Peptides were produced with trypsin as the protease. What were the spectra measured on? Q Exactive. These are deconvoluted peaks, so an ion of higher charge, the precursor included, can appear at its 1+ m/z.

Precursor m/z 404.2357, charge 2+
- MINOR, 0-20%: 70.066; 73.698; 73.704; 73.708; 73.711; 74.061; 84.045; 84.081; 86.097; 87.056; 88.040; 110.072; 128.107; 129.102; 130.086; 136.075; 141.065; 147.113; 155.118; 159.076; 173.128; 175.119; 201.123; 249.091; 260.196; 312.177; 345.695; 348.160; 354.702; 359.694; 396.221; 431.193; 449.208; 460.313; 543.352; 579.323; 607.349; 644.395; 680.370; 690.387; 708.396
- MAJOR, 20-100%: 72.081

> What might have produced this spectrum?
VTM(ox)TVLK (prob. 99%)

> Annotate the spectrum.
V immonium: 72.081
K-NH3 immonium: 84.081
a2: 173.128
L/I immonium: 86.097
y1-H2O: 129.102
y1: 147.113
y6: 708.396
b2: 201.123
y6(2+): 354.702
y6-CH4SO: 644.395
y5: 607.349
y5-CH4SO: 543.352
y1-NH3: 130.086
y4: 460.313
y2: 260.196
b4: 449.208
int. TM(ox): 249.091
T immonium: 74.061
y6-H2O(2+): 345.695
b4-H2O: 431.193
b3: 348.160
y6-H2O: 690.387

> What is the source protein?
Vitellogenin (NEMVEDRAFT_v1g205229, A7S177), residues 613 to 619.